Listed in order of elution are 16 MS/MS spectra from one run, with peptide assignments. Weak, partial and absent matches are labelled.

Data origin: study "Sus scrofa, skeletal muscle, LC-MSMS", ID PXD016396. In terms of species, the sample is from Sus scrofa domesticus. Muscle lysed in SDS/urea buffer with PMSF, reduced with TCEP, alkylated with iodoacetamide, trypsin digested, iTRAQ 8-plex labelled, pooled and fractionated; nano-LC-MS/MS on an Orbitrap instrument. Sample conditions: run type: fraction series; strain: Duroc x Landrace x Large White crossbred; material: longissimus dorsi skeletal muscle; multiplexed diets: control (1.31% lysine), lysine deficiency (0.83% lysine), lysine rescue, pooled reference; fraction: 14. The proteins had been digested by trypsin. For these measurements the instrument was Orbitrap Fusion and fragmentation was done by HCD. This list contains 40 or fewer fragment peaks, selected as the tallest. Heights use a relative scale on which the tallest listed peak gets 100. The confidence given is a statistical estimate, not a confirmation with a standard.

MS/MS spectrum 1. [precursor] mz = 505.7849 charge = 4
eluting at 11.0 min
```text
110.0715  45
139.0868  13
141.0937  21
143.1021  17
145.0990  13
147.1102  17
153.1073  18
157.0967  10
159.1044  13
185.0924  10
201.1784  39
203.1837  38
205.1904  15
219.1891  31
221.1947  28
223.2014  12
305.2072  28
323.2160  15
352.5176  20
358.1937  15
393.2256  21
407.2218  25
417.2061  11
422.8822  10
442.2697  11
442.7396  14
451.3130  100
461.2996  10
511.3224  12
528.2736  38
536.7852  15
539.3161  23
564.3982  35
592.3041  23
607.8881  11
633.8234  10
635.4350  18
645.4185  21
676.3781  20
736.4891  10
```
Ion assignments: 451.3130 y1 +K(+304.21) | 564.3982 y2 +L | 635.4350 y3 +A | 736.4891 y4 +T | 539.3161 b2 +(+304.21)-PH | 676.3781 b3 +H | 407.2218 b4++ +H | 442.7396 b5++ +A | 528.2736 b7++ +GN | 352.5176 b7+++ | 592.3041 b8++ +Q | 633.8234 b9-H2O++ | 511.3224 a2 | 110.0715 imm H
Likeliest peptide: (+304.21)-PHHHAGNQTTALK(+304.21)
P(correct): 99%

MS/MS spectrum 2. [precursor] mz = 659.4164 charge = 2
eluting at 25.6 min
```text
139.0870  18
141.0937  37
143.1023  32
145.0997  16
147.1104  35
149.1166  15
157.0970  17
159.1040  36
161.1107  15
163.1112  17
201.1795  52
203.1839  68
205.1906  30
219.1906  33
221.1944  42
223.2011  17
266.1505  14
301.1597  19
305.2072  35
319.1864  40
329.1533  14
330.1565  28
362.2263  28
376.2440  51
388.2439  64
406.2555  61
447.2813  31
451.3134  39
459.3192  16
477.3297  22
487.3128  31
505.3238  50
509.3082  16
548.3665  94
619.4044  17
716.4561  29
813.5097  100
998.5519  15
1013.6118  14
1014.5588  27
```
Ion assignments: 451.3134 y1 +K(+304.21) | 548.3665 y2 +P | 619.4044 y3 +A | 716.4561 y4 +P | 813.5097 y5 +P | 406.2555 b1 +(+304.21)-T | 505.3238 b2 +V | 487.3128 b2-H2O | 477.3297 a2
Likeliest peptide: (+304.21)-TVPPAPK(+304.21)
P(correct): 99%

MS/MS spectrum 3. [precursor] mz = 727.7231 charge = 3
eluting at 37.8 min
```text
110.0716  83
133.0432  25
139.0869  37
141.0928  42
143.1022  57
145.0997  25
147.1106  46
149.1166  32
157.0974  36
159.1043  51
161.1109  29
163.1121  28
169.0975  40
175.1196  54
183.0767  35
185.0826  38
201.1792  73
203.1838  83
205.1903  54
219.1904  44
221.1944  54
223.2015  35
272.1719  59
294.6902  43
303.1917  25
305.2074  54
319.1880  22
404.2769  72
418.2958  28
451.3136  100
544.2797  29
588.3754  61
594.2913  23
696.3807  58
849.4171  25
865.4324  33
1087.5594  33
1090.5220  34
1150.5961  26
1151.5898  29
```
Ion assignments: 451.3136 y1 +K(+304.21) | 588.3754 y2 +H | 294.6902 y2++ | 404.2769 b1 +(+304.21)-V | 865.4324 b5 | 110.0716 imm H | 133.0432 imm C(cam)
Likeliest peptide: (+304.21)-VC(+57.02)ETASATC(+57.02)PLVHK(+304.21)
P(correct): 60%

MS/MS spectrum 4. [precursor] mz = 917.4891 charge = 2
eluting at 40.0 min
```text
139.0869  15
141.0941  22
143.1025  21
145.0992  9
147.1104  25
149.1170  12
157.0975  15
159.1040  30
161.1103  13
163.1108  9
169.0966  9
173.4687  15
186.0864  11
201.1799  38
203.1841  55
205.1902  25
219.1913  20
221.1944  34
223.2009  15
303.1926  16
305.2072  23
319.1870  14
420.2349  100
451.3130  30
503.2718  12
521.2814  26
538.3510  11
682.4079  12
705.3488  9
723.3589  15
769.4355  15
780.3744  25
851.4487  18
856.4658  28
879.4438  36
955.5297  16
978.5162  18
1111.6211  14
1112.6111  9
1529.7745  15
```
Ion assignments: 451.3130 y1 +K(+304.21) | 538.3510 y2 +S | 682.4079 y4 +GS | 769.4355 y5 +S | 856.4658 y6 +S | 955.5297 y7 +V | 1111.6211 y9 +GV | 420.2349 b1 +(+304.21)-D | 521.2814 b2 +T | 723.3589 b3 +W(+15.99) | 780.3744 b4 +G | 879.4438 b5 +V | 978.5162 b6 +V | 503.2718 b2-H2O | 705.3488 b3-H2O | 851.4487 a5 | 157.0975 internal GV
Likeliest peptide: (+304.21)-DTW(+15.99)GVVSSGSSK(+304.21)
P(correct): 90%

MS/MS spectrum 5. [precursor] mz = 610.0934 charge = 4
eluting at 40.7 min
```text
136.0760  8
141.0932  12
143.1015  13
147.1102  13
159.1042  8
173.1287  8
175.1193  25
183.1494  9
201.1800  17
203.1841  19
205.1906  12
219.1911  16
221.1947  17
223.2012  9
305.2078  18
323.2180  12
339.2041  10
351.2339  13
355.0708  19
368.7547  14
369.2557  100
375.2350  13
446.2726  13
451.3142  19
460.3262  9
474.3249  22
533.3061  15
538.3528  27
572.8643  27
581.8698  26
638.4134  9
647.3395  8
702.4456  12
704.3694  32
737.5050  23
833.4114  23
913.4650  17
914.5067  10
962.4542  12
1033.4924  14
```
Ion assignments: 175.1193 y1 +R | 375.2350 y3 +SL | 446.2726 y4 +A | 533.3061 y5 +S | 647.3395 y6 +N | 704.3694 y7 +G | 833.4114 y8 +E | 962.4542 y9 +E | 1033.4924 y10 +A | 737.5050 b1 +(+304.21)-K(+304.21) | 369.2557 b1++ | 474.3249 b3++ +PL | 538.3528 b4++ +Q | 581.8698 b5++ +S | 638.4134 b6++ +L | 702.4456 b7++ +Q | 572.8643 b5-H2O++ | 339.2041 internal PLQ
Likeliest peptide: (+304.21)-K(+304.21)PLQSLQAEEGNSASLR with an M+1 precursor
P(correct): 99%

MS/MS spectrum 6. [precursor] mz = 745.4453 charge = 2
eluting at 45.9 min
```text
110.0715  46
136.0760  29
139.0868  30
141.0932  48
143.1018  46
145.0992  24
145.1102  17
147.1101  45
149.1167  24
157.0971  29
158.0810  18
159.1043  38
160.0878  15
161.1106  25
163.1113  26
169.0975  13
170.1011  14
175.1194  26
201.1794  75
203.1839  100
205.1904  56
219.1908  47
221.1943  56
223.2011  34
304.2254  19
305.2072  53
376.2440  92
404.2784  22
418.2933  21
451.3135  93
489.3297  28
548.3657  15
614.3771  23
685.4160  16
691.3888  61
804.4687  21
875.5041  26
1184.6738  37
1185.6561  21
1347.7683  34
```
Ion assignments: 451.3135 y1 +K(+304.21) | 614.3771 y2 +Y | 685.4160 y3 +A | 376.2440 b1 +(+304.21)-A | 489.3297 b2 +L | 691.3888 b4 +SD | 804.4687 b5 +I | 875.5041 b6 +A | 548.3657 a3 | 136.0760 imm Y | 305.2072 intact tag
Likeliest peptide: (+304.21)-ALSDIAYK(+304.21) with an M+1 precursor
P(correct): 99%

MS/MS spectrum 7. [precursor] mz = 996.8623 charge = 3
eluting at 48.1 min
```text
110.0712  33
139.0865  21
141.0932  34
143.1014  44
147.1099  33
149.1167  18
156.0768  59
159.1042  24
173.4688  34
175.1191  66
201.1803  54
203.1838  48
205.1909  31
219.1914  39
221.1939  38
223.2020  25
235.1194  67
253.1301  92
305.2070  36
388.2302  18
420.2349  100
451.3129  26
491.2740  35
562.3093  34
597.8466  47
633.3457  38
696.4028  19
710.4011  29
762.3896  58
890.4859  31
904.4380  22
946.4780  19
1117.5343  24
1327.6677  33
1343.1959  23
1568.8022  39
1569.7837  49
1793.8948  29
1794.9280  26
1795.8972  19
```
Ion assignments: 175.1191 y1 +R | 388.2302 y3 +VN | 904.4380 y7 | 1117.5343 y9 +NV | 1327.6677 y11 +PL | 1793.8948 y17 | 420.2349 b1 +(+304.21)-D | 491.2740 b2 +A | 562.3093 b3 +A | 633.3457 b4 +A | 762.3896 b5 +E | 597.8466 b6++ +K(+304.21) | 710.4011 b9++ +PGA
Likeliest peptide: (+304.21)-DAAAEK(+304.21)PGAPGSPLNVQC(+57.02)LN(+0.98)VNR with an M+1 precursor
P(correct): 65%
Other candidates: (+304.21)-DAAAEK(+304.21)PGAPGSPLNVQC(+57.02)LNVN(+0.98)R with an M+1 precursor [10%]; (+304.21)-DAAAEK(+304.21)PGAPGSPLNVQ(+0.98)C(+57.02)LNVNR with an M+1 precursor [10%]

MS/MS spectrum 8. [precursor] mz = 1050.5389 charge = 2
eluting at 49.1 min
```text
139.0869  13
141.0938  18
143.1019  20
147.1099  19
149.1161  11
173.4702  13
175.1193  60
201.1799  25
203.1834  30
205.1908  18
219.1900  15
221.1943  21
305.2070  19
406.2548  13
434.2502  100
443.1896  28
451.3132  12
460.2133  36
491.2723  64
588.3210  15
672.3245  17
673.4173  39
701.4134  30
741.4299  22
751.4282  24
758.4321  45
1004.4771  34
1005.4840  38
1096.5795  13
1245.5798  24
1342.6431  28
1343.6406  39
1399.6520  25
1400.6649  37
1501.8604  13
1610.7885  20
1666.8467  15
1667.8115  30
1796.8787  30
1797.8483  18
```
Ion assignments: 175.1193 y1 +R | 460.2133 y4 +P(+15.99)GD | 1004.4771 y10 | 1245.5798 y13 +P(+15.99)GA | 1342.6431 y14 +P | 1399.6520 y15 +G | 1666.8467 y18 +GPL | 434.2502 b1 +(+304.21)-E | 491.2723 b2 +G | 588.3210 b3 +P | 701.4134 b4 +L | 758.4321 b5 +G | 1096.5795 b9 | 443.1896 y4-NH3 | 406.2548 a1 | 673.4173 a4 | 1005.4840 y10 M+1 | 1343.6406 y14 M+1 | 1400.6649 y15 M+1
Likeliest peptide: (+304.21)-EGPLGPP(+15.99)GAP(+15.99)GFGGLP(+15.99)GDR
P(correct): 70%

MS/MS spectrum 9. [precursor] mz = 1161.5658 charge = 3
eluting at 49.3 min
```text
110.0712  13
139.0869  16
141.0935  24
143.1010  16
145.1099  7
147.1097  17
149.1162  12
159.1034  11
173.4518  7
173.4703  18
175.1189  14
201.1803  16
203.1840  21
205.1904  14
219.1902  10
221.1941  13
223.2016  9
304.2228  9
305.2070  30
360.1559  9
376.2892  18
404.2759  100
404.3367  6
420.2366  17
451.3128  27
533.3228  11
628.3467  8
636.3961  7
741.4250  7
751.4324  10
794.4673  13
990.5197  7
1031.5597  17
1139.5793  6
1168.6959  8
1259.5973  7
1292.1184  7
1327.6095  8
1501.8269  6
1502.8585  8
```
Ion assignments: 451.3128 y1 +K(+304.21) | 636.3961 y3 +GQ | 794.4673 y5 +GT | 1327.6095 y10 | 404.2759 b1 +(+304.21)-V | 376.2892 a1 | 360.1559 internal PFD | 110.0712 imm H
Likeliest peptide: (+304.21)-VPFDAATLHTSTAMAAQHGMDDDGTGQK(+304.21) with an M+1 precursor
P(correct): 60%

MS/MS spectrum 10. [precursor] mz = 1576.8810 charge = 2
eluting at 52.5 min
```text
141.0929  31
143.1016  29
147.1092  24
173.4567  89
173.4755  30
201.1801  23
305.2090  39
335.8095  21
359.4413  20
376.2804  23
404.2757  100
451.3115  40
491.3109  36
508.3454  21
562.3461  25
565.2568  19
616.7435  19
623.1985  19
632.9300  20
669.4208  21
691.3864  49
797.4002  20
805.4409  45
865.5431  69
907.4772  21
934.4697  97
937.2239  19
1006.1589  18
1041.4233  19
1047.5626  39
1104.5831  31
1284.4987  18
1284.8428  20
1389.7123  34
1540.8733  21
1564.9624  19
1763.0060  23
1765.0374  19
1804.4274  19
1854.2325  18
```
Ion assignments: 451.3115 y1 +K(+304.21) | 669.4208 y3 +FA | 865.5431 y5 +PV | 404.2757 b1 +(+304.21)-V | 491.3109 b2 +S | 562.3461 b3 +A | 691.3864 b4 +E | 805.4409 b5 +N | 934.4697 b6 +E | 1047.5626 b7 +I | 1104.5831 b8 +G | 1389.7123 b11 +IGD | 376.2804 a1 | 305.2090 intact tag
Likeliest peptide: (+304.21)-VSAENEIGIGDPSPPSK(+304.21)PVFAK(+304.21) with an M+1 precursor
P(correct): 99%

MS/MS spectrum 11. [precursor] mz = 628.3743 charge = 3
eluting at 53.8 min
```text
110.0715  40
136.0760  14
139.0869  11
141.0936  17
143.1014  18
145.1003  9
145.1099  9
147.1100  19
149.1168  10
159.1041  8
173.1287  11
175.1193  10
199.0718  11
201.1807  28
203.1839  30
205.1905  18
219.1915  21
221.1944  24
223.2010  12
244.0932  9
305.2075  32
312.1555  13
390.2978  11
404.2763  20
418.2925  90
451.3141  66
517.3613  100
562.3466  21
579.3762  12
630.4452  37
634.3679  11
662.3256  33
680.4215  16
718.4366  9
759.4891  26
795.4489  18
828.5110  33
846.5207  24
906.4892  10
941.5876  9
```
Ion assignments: 451.3141 y1 +K(+304.21) | 579.3762 y2 +Q | 680.4215 y3 +T | 795.4489 y4 +D | 418.2925 b1 +(+304.21)-I | 517.3613 b2 +V | 630.4452 b3 +I | 759.4891 b4 +E | 846.5207 b5 +S | 562.3466 y2-NH3 | 906.4892 y5-NH3 | 828.5110 b5-H2O | 941.5876 b6-H2O | 390.2978 a1 | 244.0932 internal QD
Likeliest peptide: (+304.21)-IVIESLQDTQK(+304.21) with an M+1 precursor
P(correct): 99%

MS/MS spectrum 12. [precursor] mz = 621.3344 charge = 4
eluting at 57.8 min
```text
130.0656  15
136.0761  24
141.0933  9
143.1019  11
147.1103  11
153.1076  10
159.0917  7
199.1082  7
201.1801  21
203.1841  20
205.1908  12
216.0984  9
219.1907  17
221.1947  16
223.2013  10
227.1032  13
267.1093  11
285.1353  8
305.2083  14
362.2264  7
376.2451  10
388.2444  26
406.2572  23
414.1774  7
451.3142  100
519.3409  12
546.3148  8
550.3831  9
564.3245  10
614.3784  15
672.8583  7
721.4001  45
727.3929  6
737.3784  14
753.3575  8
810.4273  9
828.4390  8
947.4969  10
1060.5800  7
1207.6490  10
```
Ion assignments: 451.3142 y1 +K(+304.21) | 550.3831 y2 +V | 406.2572 b1 +(+304.21)-T | 519.3409 b2 +L | 721.4001 b4 +SD | 947.4969 b6 +PE | 1060.5800 b7 +L | 1207.6490 b8 +F | 672.8583 b9++ +H | 737.3784 b10++ +E | 199.1082 internal PE-CO | 227.1032 internal PE | 267.1093 internal HE | 285.1353 internal FH | 414.1774 internal FHE | 753.3575 internal PELFHE | 159.0917 imm W
Likeliest peptide: (+304.21)-TLSDPELFHEWTGNVK(+304.21) with an M+1 precursor
P(correct): 95%

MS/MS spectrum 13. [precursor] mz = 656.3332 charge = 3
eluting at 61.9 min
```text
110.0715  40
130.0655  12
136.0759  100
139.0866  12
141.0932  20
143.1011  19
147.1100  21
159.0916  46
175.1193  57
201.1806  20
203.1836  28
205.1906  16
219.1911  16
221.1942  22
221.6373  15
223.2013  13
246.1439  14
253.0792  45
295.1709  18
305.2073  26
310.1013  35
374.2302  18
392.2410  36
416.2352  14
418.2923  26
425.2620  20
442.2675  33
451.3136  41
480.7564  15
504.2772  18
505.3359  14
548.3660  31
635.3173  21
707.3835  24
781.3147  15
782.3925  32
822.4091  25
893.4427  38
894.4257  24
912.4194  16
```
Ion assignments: 175.1193 y1 +R | 781.3147 y6 | 442.2675 b1 +(+304.21)-H | 221.6373 b1++ | 295.1709 b2++ +F | 416.2352 b4++ +LE | 480.7564 b5++ +E | 110.0715 imm H
Likeliest peptide: (+304.21)-HFLEELLTTQ(+0.98)C(+57.02)DR
P(correct): 75%
Other candidates: (+304.21)-HFLEELLTTQC(+57.02)DR with an M+1 precursor [15%]
Deamidation and a 13C precursor both add about 1 Da.

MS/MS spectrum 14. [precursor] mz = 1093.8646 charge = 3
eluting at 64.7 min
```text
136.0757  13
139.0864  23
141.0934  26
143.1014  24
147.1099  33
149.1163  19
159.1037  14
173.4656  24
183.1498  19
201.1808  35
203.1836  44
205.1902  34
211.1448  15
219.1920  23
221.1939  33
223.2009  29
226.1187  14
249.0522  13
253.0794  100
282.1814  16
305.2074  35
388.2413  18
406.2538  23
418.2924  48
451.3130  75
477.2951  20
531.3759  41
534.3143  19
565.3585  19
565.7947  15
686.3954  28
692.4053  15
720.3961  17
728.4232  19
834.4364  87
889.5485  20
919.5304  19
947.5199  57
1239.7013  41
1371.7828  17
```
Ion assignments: 451.3130 y1 +K(+304.21) | 418.2924 b1 +(+304.21)-L | 531.3759 b2 +L | 889.5485 b5 +PFN
Likeliest peptide: (+304.21)-LLPFNPQLFQDNC(+57.02)GEM(+15.99)EQDTEK(+304.21) with an M+2 precursor
P(correct): 25%
Other candidates: (+304.21)-LLPFNPQLFQDN(+0.98)C(+57.02)GEM(+15.99)EQDTEK(+304.21) with an M+1 precursor [10%]
Deamidation and a 13C precursor both add about 1 Da.

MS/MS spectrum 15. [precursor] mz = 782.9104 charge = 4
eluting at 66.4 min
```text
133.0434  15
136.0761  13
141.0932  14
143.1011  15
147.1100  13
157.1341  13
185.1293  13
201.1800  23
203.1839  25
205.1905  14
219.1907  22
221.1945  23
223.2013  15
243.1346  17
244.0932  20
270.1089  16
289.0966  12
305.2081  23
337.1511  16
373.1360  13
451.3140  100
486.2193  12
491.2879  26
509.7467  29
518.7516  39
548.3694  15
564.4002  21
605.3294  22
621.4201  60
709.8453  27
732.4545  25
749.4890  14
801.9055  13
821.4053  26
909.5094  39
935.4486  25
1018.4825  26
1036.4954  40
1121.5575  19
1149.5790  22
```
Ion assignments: 451.3140 y1 +K(+304.21) | 564.4002 y2 +L | 621.4201 y3 +G | 909.5094 y5 +C(+57.02)Q | 491.2879 b1 +(+304.21)-W | 605.3294 b2 +N | 821.4053 b4 +TD | 935.4486 b5 +N | 1036.4954 b6 +T | 1149.5790 b7 +L | 732.4545 y4-NH3 | 1018.4825 b6-H2O | 157.1341 internal IA-CO | 185.1293 internal IA | 243.1346 internal EI | 244.0932 internal DQ | 289.0966 internal C(+57.02)Q | 373.1360 internal EDQ | 486.2193 internal IEDQ | 133.0434 imm C(cam)
Likeliest peptide: (+304.21)-WNTDNTLGTEIAIEDQIC(+57.02)QGLK(+304.21) with an M+1 precursor
P(correct): 98%

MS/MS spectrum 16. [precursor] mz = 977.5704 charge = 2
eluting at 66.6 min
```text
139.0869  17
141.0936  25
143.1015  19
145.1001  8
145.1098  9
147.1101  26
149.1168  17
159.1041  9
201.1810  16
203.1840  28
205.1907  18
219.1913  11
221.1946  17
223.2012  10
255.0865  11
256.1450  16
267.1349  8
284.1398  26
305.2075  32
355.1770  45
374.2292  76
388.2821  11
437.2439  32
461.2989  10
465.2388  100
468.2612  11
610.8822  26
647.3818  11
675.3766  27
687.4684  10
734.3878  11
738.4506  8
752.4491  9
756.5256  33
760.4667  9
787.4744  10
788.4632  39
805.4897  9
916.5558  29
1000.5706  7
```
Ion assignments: 267.1349 y2 +TF | 734.3878 y6 | 465.2388 b1 +(+304.21)-C(+57.02) | 675.3766 b3 +PL | 788.4632 b4 +L | 610.8822 b5++ +K(+304.21) | 752.4491 b7++ +PW | 437.2439 a1 | 647.3818 a3 | 760.4667 a4 | 355.1770 internal PWA | 468.2612 internal PWAL | 756.5256 internal PLLK(+304.21) | 787.4744 internal K(+304.21)PWA
Likeliest peptide: (+304.21)-C(+57.02)PLLK(+304.21)PWALTF
P(correct): 99%